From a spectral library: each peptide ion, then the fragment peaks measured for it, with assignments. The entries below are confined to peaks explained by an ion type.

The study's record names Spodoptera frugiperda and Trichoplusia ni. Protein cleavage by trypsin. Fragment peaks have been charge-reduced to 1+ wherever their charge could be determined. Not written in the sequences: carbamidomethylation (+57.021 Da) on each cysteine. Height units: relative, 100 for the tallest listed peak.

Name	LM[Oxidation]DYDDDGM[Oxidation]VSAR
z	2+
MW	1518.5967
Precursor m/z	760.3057
136.076/9 "immonium Y"
175.118/14 "y1"
197.129/11 "b2-CH4SO"
246.157/12 "y2"
261.126/25 "b2"
333.191/22 "y3"
376.151/18 "b3"
572.316/16 "y6-CH4SO"
636.312/17 "y6"
917.400/41 "y9-CH4SO"
981.389/47 "y9"
1080.453/23 "y10-CH4SO"
1144.455/19 "y10"
1195.491/100 "y11-CH4SO"
1259.484/84 "y11"
Probability: 0.99

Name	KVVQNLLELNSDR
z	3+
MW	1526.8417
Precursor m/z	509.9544
175.119/24 "y1"
377.178/15 "y3"
474.196/8 "y4-NH3"
491.221/49 "y4"
551.322/5 "b5-H2O"
552.316/22 "b5-NH3"
569.343/45 "b5"
604.308/53 "y5"
665.398/6 "b6-NH3"
682.422/41 "b6"
715.339/16 "y6-H2O"
716.326/6 "y6-NH3"
733.347/100 "y6"
795.509/8 "b7"
846.434/25 "y7"
924.549/7 "b8"
Probability: 0.99

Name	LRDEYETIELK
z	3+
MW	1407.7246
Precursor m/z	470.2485
129.102/84 "y1-H2O"
130.086/11 "y1-NH3"
136.076/100 "immonium Y"
147.113/25 "y1"
242.187/7 "y2-H2O"
260.197/34 "y2"
344.182/8 "int. ETI"
371.230/29 "y3-H2O"
385.221/7 "b3"
389.241/14 "y3"
486.269/31 "a4"
502.323/7 "y4"
514.260/92 "b4"
603.371/52 "y5"
677.322/55 "b5"
714.402/10 "y6-H2O"
Probability: 0.99

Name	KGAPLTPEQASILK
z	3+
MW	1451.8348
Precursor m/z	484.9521
129.103/7 "y1-H2O"
130.086/6 "y1-NH3"
147.113/9 "y1"
159.077/1 "int. AS"
169.098/1 "b2-NH3"
183.150/2 "int. PL-CO"
199.109/8 "int. TP"
211.144/2 "int. PL"
226.120/1 "int. GAP"
227.103/10 "int. PE"
257.161/9 "b3"
260.198/9 "y2"
312.193/4 "int. PLT"
321.206/2 "y6-H2O++"
339.206/1 "int. GAPL"
354.214/10 "b4"
355.159/7 "int. PEQ"
373.280/1 "y3"
426.199/5 "int. PEQA"
434.250/2 "y8-H2O++"
439.306/8 "a5"
460.313/6 "y4"
467.299/48 "b5"
513.229/4 "int. PEQAS"
531.348/11 "y5"
550.336/19 "b6-H2O"
568.346/29 "b6"
626.316/2 "int. PEQASI"
641.400/3 "y6-H2O"
642.382/9 "y6-NH3"
659.409/23 "y6"
770.443/5 "y7-H2O"
788.452/22 "y7"
794.441/5 "b8"
885.504/100 "y8"
Probability: 0.99

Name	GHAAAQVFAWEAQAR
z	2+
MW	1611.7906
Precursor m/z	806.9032
120.080/26 "immonium F"
167.094/19 "a2"
175.118/25 "y1"
195.088/100 "b2"
266.125/88 "b3"
337.162/65 "b4"
445.248/18 "y4"
978.477/97 "y8"
1077.558/22 "y9"
1205.588/27 "y10"
1276.649/53 "y11"
1347.690/37 "y12"
1418.707/30 "y13"
Probability: 0.99